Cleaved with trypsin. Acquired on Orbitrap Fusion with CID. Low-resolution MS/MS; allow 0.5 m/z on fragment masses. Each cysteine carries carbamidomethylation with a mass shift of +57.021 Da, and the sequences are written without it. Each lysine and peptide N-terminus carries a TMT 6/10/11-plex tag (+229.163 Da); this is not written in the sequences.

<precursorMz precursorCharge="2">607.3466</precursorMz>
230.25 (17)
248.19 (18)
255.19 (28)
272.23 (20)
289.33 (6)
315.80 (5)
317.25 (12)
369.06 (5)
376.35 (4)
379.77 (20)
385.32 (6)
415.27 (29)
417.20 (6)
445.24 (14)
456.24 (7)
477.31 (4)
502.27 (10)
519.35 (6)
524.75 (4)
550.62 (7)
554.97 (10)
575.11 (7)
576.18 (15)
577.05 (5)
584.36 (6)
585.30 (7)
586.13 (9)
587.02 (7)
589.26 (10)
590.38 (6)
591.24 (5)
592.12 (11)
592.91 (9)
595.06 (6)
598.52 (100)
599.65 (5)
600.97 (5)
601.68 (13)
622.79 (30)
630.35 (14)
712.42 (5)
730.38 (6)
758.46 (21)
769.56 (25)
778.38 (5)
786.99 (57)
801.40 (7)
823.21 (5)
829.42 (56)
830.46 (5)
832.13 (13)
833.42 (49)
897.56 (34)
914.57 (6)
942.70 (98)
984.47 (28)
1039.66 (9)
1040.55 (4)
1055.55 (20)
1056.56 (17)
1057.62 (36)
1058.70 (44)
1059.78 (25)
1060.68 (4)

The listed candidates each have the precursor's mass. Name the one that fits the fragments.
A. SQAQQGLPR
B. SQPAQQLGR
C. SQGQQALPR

Answer: C, SQGQQALPR. Matching b and y ions: 9 for A, 7 for B and 15 for C.

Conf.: high
Peak assignments:
255.19  y2-NH3+
272.23  y2+
289.33  a1+
317.25  b1+
385.32  y3+
417.20  a2+
445.24  b2+
456.24  y4+
502.27  b3+
584.36  y5+
598.52  precursor-H2O++
630.35  b4+
712.42  y6+
758.46  b5+
769.56  y7+
829.42  b6+
830.46  b6+ 13C
897.56  y8+
914.57  a7+
942.70  b7+
1039.66  b8+
1040.55  b8+ 13C